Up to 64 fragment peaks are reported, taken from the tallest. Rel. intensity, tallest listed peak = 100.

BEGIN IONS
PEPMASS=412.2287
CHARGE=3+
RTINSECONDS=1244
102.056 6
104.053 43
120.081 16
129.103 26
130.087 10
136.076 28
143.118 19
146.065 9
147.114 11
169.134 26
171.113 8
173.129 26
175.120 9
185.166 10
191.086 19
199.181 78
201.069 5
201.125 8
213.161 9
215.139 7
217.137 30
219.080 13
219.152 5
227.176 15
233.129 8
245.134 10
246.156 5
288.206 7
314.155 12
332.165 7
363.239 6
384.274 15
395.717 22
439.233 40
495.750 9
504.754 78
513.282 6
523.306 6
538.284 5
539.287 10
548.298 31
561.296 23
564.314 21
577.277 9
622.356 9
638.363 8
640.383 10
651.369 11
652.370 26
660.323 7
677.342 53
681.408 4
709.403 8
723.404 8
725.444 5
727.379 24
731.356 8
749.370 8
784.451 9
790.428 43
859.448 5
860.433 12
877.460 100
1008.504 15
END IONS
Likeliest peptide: IIMSLENRMK (99%)
Mods: none | Molecular formula: C52H95N15O15S2 | Calculated mass: 1233.6573 Da | Matched intensity: 67% | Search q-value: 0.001 | Neutral mass: 1233.664 Da
Assignments:
877.460	y7
199.181	a2
504.754	y8++
677.342	y5
104.053	Imm-M
790.428	y6
439.233	y7++
548.298	y4
217.137	internal-IM-CO
173.129	internal-SL-CO
129.103	y1-H2O
561.296	y9++
395.717	y6++
191.086	internal-MS-CO
1008.504	y8
227.176	b2
219.080	internal-MS
860.433	y7-NH3
314.155	internal-IMS-H2O
147.114	y1
130.087	y1-NH3
245.134	internal-IM
495.750	y8-H2O++
201.125	internal-SL
332.165	internal-IMS
660.323	y5-NH3
513.282	internal-LENR
102.056	Imm-E
859.448	y7-H2O
201.069	internal-MS-H2O

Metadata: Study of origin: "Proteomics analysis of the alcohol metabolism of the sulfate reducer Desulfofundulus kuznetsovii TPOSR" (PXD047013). The sample originates from Desulfofundulus sp. TPOSR. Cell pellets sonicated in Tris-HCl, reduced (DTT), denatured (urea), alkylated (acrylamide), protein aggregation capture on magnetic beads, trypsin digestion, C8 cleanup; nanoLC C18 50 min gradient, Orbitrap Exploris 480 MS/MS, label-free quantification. Sample conditions: strain: TPOSR (DSM 110707); genome: GCF_011393055.1; material: cells; treatment: lactate (20 mM) as electron donor; time: mid-exponential phase. The protein sample was treated with trypsin for digestion. The fragmentation method was HCD, and the measurements were made on Orbitrap Exploris 480.